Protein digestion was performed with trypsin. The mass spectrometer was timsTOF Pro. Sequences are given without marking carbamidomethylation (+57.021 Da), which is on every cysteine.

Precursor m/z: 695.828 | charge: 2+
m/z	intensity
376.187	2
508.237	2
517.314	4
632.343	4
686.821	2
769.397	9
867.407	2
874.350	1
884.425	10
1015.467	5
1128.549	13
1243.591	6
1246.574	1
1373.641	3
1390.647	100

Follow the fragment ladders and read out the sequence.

The precursor, m/z 695.828 with charge state 2+, has neutral mass 1389.641 Da.

y-ion series, C-terminus onward, starting at 19.018 (water plus a proton):
y? 517.314: +498.296 = a gap, left open
y? 632.343: +115.029 = D
y? 769.397: +137.054 = H
y? 884.425: +115.028 = D
y? 1015.467: +131.042 = M
y? 1128.549: +113.082 = L/I
y? 1243.591: +115.042 = D
Final y -> MH+: 147.06 = F

The b ladder begins at 1.007 (a proton) and is read from the N-terminus:
b? 376.187: +375.180 = a gap, left open
b? 874.350: +498.163 = a gap, left open
Mass difference, last b ion to MH+ minus H2O: 498.29 = a gap, left open

Together the steps give FDLMDHD<gap 498.296>, with each open stretch written as its mass. L is written for L/I.

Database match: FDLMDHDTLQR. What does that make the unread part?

Gap 498.296 -> TLQR (498.291)
The peptide's calculated mass is 1389.635 Da.

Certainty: 0.99
Marked peaks: b3 at 376.19; y8(2+) at 508.24; y4 at 517.31; y5 at 632.34; precursor-18(2+) at 686.82; y6 at 769.40; y7-17 at 867.41; b7 at 874.35; y7 at 884.43; y8 at 1015.47; y9 at 1128.55; y10 at 1243.59; precursor at 1390.65